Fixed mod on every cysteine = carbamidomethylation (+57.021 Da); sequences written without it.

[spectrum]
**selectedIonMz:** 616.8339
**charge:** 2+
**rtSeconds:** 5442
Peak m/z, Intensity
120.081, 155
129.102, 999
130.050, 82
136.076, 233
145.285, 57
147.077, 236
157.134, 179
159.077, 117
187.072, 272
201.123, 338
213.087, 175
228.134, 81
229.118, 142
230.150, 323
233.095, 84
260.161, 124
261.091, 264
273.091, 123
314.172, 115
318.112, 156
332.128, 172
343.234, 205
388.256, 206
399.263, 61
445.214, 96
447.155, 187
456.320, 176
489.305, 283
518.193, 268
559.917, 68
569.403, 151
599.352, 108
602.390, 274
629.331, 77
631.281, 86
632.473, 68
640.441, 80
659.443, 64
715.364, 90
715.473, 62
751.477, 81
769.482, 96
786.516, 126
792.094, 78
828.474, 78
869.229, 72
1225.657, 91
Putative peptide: DAMEAIITKIQ 99%
Mods: none | Formula: C53H93N13O18S | Calculated mass: 1231.6482 Da | Explained intensity: 44% | Bond coverage: 9 of 10 | From protein: AT-rich interactive domain-containing protein 4A isoform X2 (LOC113504862, A0A7E5WQX1) | Species: Trichoplusia ni | Residues whose order the peaks leave open: D1-A2
Identified fragments: y1 147.077; y2 260.161; y3 388.256; y4 489.305; y5 602.390; y6 715.473; y7 786.516; b2 187.072; b3 318.112; b4 447.155; b5 518.193; b6 631.281; y1-NH3 130.050; y7-NH3 769.482; a2 159.077; internal-EAI 314.172; internal-AME 332.128; internal-ITK 343.234; internal-AIIT 399.263; internal-MEAI 445.214; internal-IITK 456.320

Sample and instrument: Derived from Trichoplusia ni. Conditions of this sample: strain: High Five cells; material: purified recombinant human UBR4/KCMF1/CALM1 complex with copurified insect proteins; extract: HisTrap affinity and size-exclusion purification. The peptides result from digestion with Asp-N. MS instrument: Orbitrap Exploris 480 | fragmentation: HCD.